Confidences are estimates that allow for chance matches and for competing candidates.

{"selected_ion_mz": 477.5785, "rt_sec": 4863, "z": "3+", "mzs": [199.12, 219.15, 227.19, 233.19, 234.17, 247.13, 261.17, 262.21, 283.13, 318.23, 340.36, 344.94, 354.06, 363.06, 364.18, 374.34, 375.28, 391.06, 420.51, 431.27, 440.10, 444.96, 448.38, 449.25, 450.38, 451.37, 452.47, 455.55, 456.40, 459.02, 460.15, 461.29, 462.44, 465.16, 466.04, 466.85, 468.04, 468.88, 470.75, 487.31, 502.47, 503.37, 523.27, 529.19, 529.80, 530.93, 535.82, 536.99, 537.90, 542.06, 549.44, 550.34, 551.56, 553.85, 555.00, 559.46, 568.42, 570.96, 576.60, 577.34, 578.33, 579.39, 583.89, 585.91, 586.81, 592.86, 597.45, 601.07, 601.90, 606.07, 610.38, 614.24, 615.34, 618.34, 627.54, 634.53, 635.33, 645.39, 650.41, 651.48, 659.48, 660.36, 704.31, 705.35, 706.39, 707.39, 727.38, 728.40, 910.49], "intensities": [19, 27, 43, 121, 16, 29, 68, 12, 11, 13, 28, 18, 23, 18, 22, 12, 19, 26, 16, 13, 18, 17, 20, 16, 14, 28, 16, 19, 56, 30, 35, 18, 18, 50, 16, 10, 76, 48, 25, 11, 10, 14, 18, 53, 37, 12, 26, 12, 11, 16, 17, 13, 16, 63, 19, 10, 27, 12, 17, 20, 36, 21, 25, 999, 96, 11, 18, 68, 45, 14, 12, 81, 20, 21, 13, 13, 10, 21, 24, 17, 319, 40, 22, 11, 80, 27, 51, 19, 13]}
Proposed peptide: LFLM[Oxidation]EYDDIKK (confident)
Mods: oxidation on M4
Elemental formula: C66H103N13O20S
Mass error: -1.8 ppm
Bonds covered: 4 of 10
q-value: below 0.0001
Precursor neutral mass: 1429.714 Da
Stretches of unproven order: M4-Y6, D7-K11
Identified fragments: {"a2": 233.19, "b2": 261.17, "y8^2+": 529.19, "y9^2+": 585.91, "y5": 618.34, "y10^2+": 659.48}

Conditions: This one is from Magallana gigas. Recorded for this sample: material: gill mitochondria; extract: phosphoprotein-enriched mitochondrial proteins. Protein digestion was performed with trypsin. The fragmentation method was CID. The fragment scans are low resolution (about ±0.5 m/z).